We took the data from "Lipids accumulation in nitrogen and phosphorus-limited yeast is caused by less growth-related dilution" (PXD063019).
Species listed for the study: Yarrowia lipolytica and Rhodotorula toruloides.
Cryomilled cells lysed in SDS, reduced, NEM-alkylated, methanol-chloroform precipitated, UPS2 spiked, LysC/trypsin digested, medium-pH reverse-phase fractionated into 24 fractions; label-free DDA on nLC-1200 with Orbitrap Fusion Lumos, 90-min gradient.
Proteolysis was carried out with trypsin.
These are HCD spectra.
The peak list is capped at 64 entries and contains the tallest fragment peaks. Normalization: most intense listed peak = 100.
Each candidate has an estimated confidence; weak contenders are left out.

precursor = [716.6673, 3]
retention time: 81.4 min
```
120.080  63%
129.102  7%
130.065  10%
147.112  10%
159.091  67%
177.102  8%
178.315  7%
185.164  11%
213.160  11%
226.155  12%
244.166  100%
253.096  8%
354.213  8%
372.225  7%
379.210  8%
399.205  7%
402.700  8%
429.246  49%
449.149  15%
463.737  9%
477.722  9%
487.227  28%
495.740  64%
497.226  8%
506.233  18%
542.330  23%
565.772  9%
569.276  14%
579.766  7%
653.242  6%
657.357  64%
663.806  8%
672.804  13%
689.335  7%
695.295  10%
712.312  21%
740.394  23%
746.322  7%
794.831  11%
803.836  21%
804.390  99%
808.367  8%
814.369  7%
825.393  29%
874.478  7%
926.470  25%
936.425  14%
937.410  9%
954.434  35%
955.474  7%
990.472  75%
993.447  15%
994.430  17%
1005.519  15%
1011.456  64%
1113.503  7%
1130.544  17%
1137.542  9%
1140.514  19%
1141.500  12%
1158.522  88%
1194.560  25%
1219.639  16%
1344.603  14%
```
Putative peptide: QLHSMDLEGFWM(ox)DIGQPK (0.99)
Chemical formula: C95H142N24O29S2
Monoisotopic mass: 2146.9816 Da
Share of listed intensity explained: 88%
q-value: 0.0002
Measured neutral mass: 2146.980 Da
Assignments:
* 120.080 = immonium F
* 129.102 = y1-18
* 147.112 = y1
* 159.091 = immonium W
* 226.155 = y2-18
* 244.166 = y2
* 354.213 = y3-18
* 372.225 = y3
* 379.210 = b3
* 402.700 = y7^2+
* 429.246 = y4
* 449.149 = internal WM(ox)D
* 463.737 = y8-64^2+
* 477.722 = b8^2+
* 487.227 = y8-17^2+
* 495.740 = y8^2+
* 497.226 = b9-18^2+
* 506.233 = b9^2+
* 542.330 = y5
* 569.276 = y9^2+
* 579.766 = b10^2+
* 657.357 = y6
* 663.806 = b11-18^2+
* 672.804 = b11^2+
* 712.312 = b6
* 740.394 = y7-64
* 746.322 = b12^2+
* 794.831 = b13-18^2+
* 803.836 = b13^2+
* 804.390 = y7
* 808.367 = b7-17
* 825.393 = b7
* 926.470 = y8-64
* 936.425 = b8-18
* 937.410 = b8-17
* 954.434 = b8
* 990.472 = y8
* 993.447 = b9-18
* 994.430 = b9-17
* 1011.456 = b9
* 1137.542 = y9
* 1140.514 = b10-18
* 1141.500 = b10-17
* 1158.522 = b10
* 1194.560 = y10
* 1344.603 = b11